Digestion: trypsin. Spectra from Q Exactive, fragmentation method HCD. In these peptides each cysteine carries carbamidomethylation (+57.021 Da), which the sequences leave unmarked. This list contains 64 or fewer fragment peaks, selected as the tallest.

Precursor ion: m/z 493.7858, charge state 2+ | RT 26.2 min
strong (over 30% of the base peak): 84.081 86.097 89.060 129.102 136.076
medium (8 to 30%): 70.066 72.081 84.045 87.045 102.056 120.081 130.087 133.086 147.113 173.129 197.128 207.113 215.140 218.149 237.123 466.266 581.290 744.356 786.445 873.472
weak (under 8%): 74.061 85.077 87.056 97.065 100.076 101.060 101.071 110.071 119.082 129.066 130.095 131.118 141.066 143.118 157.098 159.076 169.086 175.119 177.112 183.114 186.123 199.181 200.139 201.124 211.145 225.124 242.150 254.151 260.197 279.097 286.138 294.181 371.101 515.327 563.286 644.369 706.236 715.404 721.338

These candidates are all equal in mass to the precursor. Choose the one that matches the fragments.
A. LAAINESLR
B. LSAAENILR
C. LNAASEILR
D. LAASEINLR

B, LSAAENILR. Compare the matched b and y ions: 2 for A, 7 for B, 2 for C and 4 for D.

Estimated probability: 99%
Assignments: y1 (175.119), y4 (515.327), y5 (644.369), y6 (715.404), y7 (786.445), y8 (873.472), b2 (201.124), b2-H2O (183.114), b3-H2O (254.151), a2 (173.129), imm E-H2O (84.045), imm L/I (86.097), imm N (87.056), imm E (102.056)